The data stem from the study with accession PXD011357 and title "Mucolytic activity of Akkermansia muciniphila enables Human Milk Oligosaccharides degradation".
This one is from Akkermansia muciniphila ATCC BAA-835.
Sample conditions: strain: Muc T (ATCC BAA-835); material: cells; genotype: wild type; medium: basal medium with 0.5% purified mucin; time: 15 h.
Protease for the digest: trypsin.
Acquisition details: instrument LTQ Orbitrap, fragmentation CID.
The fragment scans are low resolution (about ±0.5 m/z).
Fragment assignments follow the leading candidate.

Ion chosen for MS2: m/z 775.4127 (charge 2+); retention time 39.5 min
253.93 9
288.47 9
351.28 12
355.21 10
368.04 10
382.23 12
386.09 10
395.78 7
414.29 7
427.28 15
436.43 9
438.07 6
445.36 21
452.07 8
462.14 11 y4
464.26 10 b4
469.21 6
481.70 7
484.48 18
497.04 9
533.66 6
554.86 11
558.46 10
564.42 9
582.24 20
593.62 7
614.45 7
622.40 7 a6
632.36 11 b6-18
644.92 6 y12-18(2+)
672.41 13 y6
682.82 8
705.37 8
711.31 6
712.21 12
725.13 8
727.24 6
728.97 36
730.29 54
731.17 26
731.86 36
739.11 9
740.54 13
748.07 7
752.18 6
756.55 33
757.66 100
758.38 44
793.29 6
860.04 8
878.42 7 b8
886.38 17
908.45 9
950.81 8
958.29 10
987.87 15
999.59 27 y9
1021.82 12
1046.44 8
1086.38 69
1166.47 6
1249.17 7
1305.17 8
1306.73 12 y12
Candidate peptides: {"DQGYSVDLPLTLTK": 0.90}
Modifications: none
Precursor mass error: +4.7 ppm
Matched intensity: 11%
Bonds covered: 5 of 13